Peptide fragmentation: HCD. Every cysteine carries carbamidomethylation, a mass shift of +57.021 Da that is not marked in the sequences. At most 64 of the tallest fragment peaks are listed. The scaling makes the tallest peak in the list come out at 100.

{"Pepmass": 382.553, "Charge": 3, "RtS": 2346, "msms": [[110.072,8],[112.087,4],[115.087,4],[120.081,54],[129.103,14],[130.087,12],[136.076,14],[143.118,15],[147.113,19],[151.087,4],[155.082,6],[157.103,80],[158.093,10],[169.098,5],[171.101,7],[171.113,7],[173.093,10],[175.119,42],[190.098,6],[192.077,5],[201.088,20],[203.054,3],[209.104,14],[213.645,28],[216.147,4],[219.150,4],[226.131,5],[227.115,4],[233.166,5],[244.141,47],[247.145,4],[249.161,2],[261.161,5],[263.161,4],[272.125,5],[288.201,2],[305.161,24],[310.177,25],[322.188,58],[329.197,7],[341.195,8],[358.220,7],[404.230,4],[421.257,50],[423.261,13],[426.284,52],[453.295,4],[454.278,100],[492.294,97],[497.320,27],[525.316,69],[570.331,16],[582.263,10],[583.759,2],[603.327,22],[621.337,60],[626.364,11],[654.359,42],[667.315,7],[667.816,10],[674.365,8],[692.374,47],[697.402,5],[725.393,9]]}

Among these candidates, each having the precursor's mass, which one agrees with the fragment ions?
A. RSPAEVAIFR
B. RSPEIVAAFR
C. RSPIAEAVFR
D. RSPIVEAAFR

The answer is C.

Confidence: almost certain, 99%
Marked peaks:
| m/z | ion |
|---|---|
| 454.278 | b4 |
| 492.294 | y4 |
| 525.316 | b5 |
| 621.337 | y5 |
| 322.188 | y2 |
| 120.081 | imm F |
| 426.284 | a4 |
| 421.257 | y3 |
| 244.141 | b2 |
| 692.374 | y6 |
| 654.359 | b6 |
| 175.119 | y1 |
| 497.320 | a5 |
| 305.161 | y2-NH3 |
| 603.327 | y5-H2O |
| 201.088 | AE internal |
| 143.118 | AV-CO internal |
| 626.364 | a6 |
| 158.093 | y1-NH3 |
| 173.093 | AE-CO internal |
| 725.393 | b7 |
| 341.195 | b3 |
| 674.365 | y6-H2O |
| 171.101 | b3²⁺ |
| 171.113 | AV internal |
| 272.125 | AEA internal |
| 226.131 | b2-H2O |
| 697.402 | a7 |
| 404.230 | y3-NH3 |
| 227.115 | b2-NH3 |
| 112.087 | imm R-NH3 |
| 247.145 | VF internal |
| 263.161 | b5²⁺ |
| 219.150 | VF-CO internal |
| 216.147 | a2 |